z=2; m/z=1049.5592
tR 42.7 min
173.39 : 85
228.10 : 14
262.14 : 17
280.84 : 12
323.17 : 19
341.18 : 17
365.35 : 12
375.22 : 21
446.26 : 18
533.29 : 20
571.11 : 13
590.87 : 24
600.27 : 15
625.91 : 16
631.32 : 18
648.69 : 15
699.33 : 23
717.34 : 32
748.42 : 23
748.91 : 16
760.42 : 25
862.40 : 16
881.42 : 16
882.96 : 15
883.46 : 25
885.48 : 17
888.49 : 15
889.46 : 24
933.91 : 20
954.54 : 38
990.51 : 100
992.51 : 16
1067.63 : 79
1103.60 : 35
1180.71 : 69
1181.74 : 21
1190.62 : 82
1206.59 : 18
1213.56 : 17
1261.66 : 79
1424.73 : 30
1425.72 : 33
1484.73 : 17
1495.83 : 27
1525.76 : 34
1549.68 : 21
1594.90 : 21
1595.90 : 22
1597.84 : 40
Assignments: 1067.63 b10, 1180.71 b11, 954.54 b9, 1495.83 b14, 590.87 b11^2, 748.42 b14^2, 1595.90 y15, 1594.90 b15, 631.32 b6
Candidate peptides: {"VMQSGKPLLIIAEDVDGEAL": 0.90}
PTMs: none; Elemental formula: C92H156N22O31S; Share of listed intensity explained: 23%; Cleavages seen: 7 of 19; Organism: Ferrimicrobium acidiphilum; Specificity: one end was not made by the enzyme

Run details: The analysed material came from Ferrimicrobium acidiphilum DSM 19497. Sample details: run type: fraction series; strain: DSM 19497; material: cells; fraction: basic reverse phase fraction 10. Protease used: trypsin. Instrument used: Orbitrap Fusion. Fragmentation used: HCD.